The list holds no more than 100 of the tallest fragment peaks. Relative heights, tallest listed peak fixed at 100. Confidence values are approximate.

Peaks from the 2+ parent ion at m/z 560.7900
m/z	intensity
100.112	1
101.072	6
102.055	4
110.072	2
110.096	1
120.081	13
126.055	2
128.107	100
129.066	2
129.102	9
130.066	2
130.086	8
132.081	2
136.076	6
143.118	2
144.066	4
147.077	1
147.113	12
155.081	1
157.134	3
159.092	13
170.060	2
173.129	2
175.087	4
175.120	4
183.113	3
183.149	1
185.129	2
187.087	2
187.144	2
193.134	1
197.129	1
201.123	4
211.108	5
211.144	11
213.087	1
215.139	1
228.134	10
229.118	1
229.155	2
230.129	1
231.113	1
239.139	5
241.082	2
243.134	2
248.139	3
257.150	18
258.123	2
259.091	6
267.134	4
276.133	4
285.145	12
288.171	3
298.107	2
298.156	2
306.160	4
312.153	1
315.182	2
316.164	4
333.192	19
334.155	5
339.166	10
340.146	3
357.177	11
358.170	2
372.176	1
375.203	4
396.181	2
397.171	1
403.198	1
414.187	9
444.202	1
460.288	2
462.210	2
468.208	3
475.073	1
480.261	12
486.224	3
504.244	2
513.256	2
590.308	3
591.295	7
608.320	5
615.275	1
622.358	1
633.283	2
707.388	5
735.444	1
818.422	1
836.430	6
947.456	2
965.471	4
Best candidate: (+42.01)-LEEVQFWK
Posterior probability: 99%
Matched intensity: 77%; Cleavages seen: 7 of 7; Protein match: Tektin-1 (TEKT1, Q969V4); Residues: 67-74; Neutral mass: 1119.565 Da
Peak labels: 147.113 y1 | 333.192 y2 | 480.261 y3 | 608.320 y4 | 707.388 y5 | 836.430 y6 | 965.471 y7 | 285.145 b2 | 414.187 b3 | 513.256 b4 | 129.102 y1-18 | 130.086 y1-17 | 315.182 y2-18 | 316.164 y2-17 | 590.308 y4-18 | 591.295 y4-17 | 818.422 y6-18 | 947.456 y7-18 | 267.134 b2-18 | 396.181 b3-18 | 128.107 a1 | 257.150 a2 | 201.123 EV-28 internal | 211.108 EV-18 internal | 228.134 VQ internal | 229.118 EV internal | 241.082 EE-18 internal | 248.139 QF-28 internal | 259.091 EE internal | 276.133 QF internal | 306.160 FW-28 internal | 334.155 FW internal | 339.166 EVQ-18 internal | 357.177 EVQ internal | 375.203 VQF internal | 462.210 QFW internal | 486.224 EEVQ internal | 504.244 EVQF internal | 101.072 immonium Q | 102.055 immonium E | 120.081 immonium F | 159.092 immonium W

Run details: Sample origin: Homo sapiens. enzyme=trypsin. Precursors were fragmented using HCD.